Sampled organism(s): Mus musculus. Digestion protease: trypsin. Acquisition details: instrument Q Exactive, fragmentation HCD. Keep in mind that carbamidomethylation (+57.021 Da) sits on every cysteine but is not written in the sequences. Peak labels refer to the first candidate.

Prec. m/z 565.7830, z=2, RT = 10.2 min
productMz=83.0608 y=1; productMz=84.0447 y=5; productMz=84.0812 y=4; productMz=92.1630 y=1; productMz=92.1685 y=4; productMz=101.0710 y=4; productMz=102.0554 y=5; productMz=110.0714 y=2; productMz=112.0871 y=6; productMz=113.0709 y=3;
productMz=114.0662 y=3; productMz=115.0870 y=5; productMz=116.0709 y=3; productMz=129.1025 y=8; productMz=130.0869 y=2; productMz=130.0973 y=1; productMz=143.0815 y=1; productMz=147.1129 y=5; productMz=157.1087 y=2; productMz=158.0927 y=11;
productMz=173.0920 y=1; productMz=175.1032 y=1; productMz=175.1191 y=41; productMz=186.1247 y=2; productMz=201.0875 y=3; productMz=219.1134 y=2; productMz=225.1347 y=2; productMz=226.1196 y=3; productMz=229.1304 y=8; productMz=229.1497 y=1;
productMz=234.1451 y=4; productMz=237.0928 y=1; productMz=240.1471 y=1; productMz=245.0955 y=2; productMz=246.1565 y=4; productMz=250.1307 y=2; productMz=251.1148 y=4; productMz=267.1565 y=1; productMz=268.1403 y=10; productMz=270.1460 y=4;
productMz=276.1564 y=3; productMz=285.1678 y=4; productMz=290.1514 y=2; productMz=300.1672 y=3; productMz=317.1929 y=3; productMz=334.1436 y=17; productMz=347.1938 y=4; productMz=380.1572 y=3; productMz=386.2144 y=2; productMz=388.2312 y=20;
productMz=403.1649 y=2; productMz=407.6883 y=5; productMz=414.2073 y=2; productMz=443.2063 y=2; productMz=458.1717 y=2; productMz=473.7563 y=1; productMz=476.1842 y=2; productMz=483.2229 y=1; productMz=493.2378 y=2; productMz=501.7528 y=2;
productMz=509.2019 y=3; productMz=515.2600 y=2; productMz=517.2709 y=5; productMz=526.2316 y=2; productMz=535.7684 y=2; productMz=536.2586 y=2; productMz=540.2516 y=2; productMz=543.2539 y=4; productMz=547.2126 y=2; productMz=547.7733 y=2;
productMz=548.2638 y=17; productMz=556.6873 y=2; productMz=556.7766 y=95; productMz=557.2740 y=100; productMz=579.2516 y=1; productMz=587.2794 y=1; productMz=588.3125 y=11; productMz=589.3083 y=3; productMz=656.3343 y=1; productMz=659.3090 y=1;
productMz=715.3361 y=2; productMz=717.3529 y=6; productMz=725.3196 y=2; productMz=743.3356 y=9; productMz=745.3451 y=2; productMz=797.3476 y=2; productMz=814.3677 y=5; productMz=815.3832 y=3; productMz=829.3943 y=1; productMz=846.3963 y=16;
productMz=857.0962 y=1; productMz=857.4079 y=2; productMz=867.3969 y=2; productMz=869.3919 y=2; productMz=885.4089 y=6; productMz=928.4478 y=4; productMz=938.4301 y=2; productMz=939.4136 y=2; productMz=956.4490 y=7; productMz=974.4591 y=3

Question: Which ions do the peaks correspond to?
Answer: 175.1191 [y1]; 246.1565 [y2]; 317.1929 [y3]; 388.2312 [y4]; 517.2709 [y5]; 588.3125 [y6]; 717.3529 [y7]; 846.3963 [y8]; 501.7528 [y9++]; 285.1678 [b2]; 414.2073 [b3]; 543.2539 [b4]; 743.3356 [b6]; 814.3677 [b7]; 407.6883 [b7++]; 885.4089 [b8]; 443.2063 [b8++]; 956.4490 [b9]; 157.1087 [y1-H2O]; 158.0927 [y1-NH3]; 229.1304 [y2-NH3]; 300.1672 [y3-NH3]; 493.2378 [y9-NH3++]; 267.1565 [b2-H2O]; 268.1403 [b2-NH3]; 526.2316 [b4-NH3]; 725.3196 [b6-H2O]; 797.3476 [b7-NH3]; 867.3969 [b8-H2O]; 938.4301 [b9-H2O]; 939.4136 [b9-NH3]; 101.0710 [a1]; 386.2144 [a3]; 515.2600 [a4]; 715.3361 [a6]; 857.4079 [a8]; 928.4478 [a9]; 556.7766 [precursor-H2O++]; 557.2740 [precursor-NH3++]; 115.0870 [internal AA-CO]; 143.0815 [internal AA]; 173.0920 [internal EA-CO]; 201.0875 [internal EA]; 84.0447 [immonium E-H2O]; 102.0554 [immonium E]; 112.0871 [immonium R-NH3]

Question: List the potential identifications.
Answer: QREEAEAAAR
Confidence in the match: confident, 99%
Close rivals: nothing close